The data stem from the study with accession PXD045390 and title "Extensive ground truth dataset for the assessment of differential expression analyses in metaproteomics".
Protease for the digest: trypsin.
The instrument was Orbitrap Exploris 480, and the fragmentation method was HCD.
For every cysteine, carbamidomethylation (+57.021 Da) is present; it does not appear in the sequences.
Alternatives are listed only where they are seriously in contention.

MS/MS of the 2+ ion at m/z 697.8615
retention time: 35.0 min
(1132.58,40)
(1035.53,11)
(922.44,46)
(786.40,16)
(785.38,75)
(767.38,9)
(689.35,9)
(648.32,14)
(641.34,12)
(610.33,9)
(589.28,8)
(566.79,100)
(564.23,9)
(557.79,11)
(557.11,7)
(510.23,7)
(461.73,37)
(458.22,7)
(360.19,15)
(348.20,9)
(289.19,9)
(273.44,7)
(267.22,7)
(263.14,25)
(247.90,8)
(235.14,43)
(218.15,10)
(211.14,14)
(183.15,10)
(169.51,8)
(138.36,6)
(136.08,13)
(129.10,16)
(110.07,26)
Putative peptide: VYPLHGSASGHAAK (very high)
Chemical formula: C62H95N19O18
Precursor error: -1.3 ppm
Bonds covered: 8 of 13
Observed mass: 1393.708 Da
Residues whose order the peaks leave open: G6-S7, A8-H11, A13-K14
Fragment annotation:
| m/z | ion |
|---|---|
| 218.15 | y2 |
| 289.19 | y3 |
| 641.34 | y7 |
| 785.38 | y9 |
| 922.44 | y10 |
| 461.73 | y10^2 |
| 1035.53 | y11 |
| 1132.58 | y12 |
| 566.79 | y12^2 |
| 648.32 | y13^2 |
| 263.14 | b2 |
| 360.19 | b3 |
| 610.33 | b5 |
| 589.28 | b12^2 |
| 129.10 | y1-18 |
| 767.38 | y9-18 |
| 557.79 | y12-18^2 |
| 235.14 | a2 |
| 689.35 | parent-17^2 |
| 183.15 | int(PL-28) |
| 211.14 | int(PL) |
| 348.20 | int(PLH) |
| 110.07 | H immonium |
| 136.08 | Y immonium |